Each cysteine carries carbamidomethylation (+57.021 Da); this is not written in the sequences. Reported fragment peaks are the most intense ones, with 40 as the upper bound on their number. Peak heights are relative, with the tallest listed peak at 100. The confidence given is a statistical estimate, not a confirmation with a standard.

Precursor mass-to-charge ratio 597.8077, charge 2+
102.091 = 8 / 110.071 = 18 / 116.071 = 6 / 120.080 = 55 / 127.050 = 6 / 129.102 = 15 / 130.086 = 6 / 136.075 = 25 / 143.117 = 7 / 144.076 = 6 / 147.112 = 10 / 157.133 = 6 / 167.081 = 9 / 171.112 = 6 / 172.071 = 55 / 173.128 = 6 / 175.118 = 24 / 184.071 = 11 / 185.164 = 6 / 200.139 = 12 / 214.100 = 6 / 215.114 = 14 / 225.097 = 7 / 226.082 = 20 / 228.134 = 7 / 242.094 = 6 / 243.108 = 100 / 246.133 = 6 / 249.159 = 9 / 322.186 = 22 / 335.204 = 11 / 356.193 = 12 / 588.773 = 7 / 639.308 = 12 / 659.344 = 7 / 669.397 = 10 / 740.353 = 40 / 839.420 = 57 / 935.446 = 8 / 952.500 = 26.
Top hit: NGAIVTSTEFR
Assignment confidence: 0.99
Modifications: none
Calculated mass: 1193.6041 Da
Error: -2.7 ppm
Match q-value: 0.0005
Measured neutral mass: 1193.601 Da
Ion assignments:
102.091 = 8 [?] / 110.071 = 18 [?] / 116.071 = 6 [?] / 120.080 = 55 [imm F] / 127.050 = 6 [?] / 129.102 = 15 [?] / 130.086 = 6 [?] / 136.075 = 25 [?] / 143.117 = 7 [?] / 144.076 = 6 [a_2] / 147.112 = 10 [?] / 157.133 = 6 [?] / 167.081 = 9 [?] / 171.112 = 6 [?] / 172.071 = 55 [b_2] / 173.128 = 6 [?] / 175.118 = 24 [y_1] / 184.071 = 11 [?] / 185.164 = 6 [?] / 200.139 = 12 [?] / 214.100 = 6 [?] / 215.114 = 14 [a_3] / 225.097 = 7 [b_3-H2O] / 226.082 = 20 [b_3-NH3] / 228.134 = 7 [?] / 242.094 = 6 [?] / 243.108 = 100 [b_3] / 246.133 = 6 [?] / 249.159 = 9 [?] / 322.186 = 22 [y_2] / 335.204 = 11 [?] / 356.193 = 12 [b_4] / 588.773 = 7 [?] / 639.308 = 12 [y_5] / 659.344 = 7 [?] / 669.397 = 10 [?] / 740.353 = 40 [y_6] / 839.420 = 57 [y_7] / 935.446 = 8 [?] / 952.500 = 26 [y_8].

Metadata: Enzyme used for proteolysis: trypsin. Note that the data were acquired on Q Exactive with HCD fragmentation.